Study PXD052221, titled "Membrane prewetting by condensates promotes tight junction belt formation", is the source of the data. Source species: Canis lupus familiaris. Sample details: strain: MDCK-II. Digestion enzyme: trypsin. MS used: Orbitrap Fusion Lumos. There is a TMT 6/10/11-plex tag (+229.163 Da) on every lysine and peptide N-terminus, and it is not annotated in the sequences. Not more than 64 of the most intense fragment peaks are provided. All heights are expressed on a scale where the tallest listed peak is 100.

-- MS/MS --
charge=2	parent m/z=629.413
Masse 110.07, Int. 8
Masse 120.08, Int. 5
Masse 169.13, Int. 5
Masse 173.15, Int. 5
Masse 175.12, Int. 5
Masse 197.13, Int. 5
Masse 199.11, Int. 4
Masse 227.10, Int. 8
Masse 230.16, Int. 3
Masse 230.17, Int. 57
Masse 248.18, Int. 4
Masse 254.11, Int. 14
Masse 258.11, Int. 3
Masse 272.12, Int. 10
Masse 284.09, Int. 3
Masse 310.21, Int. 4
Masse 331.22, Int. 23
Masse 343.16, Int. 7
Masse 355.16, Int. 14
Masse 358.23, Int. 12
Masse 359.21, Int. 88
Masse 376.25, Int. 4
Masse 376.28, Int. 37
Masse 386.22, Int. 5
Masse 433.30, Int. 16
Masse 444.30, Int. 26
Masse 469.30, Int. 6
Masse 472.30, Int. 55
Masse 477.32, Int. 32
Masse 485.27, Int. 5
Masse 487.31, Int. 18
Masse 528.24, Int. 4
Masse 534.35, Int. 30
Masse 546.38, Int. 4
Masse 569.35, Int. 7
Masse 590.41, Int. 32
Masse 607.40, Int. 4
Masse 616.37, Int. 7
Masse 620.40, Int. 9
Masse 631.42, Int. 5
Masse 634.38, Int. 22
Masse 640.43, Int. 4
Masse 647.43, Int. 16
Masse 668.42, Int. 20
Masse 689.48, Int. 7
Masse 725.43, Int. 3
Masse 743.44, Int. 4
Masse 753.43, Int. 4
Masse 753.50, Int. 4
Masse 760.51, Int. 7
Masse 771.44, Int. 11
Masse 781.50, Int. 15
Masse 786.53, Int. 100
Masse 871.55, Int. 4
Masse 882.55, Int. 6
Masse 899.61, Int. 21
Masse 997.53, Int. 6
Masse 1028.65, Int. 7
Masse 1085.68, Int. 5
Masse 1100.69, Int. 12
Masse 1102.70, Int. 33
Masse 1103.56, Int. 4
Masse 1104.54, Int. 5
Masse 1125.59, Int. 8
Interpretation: ELPVLTK (almost certain, 99%)
Formula: C53[13C]8H106N10[15N]2O15; Theoretical neutral mass: 1256.8110 Da; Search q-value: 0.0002; Taxon: Canis lupus; Order taken from the database: none
Peak assignments:
169.13: internal PV-28
197.13: internal PV
230.17: cleaved tag
310.21: internal LPV
331.22: a1
359.21: b1
376.28: y1
444.30: a2
472.30: b2
477.32: y2
569.35: b3
590.41: y3
620.40: p-18^2
668.42: b4
689.48: y4
753.50: a5
781.50: b5
786.53: y5
882.55: b6
899.61: y6